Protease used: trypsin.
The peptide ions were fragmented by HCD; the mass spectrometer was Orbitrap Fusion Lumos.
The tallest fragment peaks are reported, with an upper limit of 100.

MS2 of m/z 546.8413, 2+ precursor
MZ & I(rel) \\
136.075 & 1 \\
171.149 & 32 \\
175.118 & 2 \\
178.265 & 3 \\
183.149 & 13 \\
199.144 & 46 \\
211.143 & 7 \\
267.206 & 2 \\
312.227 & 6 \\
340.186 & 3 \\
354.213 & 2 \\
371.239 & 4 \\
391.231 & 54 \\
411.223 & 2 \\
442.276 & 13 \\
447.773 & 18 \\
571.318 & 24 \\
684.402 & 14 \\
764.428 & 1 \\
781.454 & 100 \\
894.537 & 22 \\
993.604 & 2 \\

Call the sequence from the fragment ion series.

Precursor m/z 546.8413, charge 2+, neutral mass 1091.668 Da.

y series, C-terminal end first, starting from the mass of water plus a proton (19.018):
y1 175.118: +156.100 = R
y3 371.239: +196.121 = a gap (could be P + V, in either order)
y4 442.276: +71.037 = A
y5 571.318: +129.042 = E
y6 684.402: +113.084 = L/I
y7 781.454: +97.052 = P
y8 894.537: +113.083 = L/I
y9 993.604: +99.067 = V
Delta (MH+ - last y): 99.07 = V

From the N-terminus, the b series, with one proton (1.007) as its origin:
b2 199.144: +198.137 = tentatively V + V
b3 312.227: +113.083 = L/I

Reading, N- to C-terminus: VVLPLEA(196.121 Da)R (unresolved stretches are given as masses). L is written for L/I.

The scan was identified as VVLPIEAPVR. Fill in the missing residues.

- PV: calculated 196.121, observed 196.121
Total: 1091.670 Da calculated, 1091.668 Da from the precursor.

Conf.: 99%
Fragment assignments:
175.118 → y1
371.239 → y3
442.276 → y4
571.318 → y5
684.402 → y6
781.454 → y7
391.231 → y7++
894.537 → y8
447.773 → y8++
993.604 → y9
199.144 → b2
312.227 → b3
354.213 → y3-NH3
764.428 → y7-NH3
171.149 → a2
183.149 → internal LP-CO
211.143 → internal LP
340.186 → internal PIE
411.223 → internal PIEA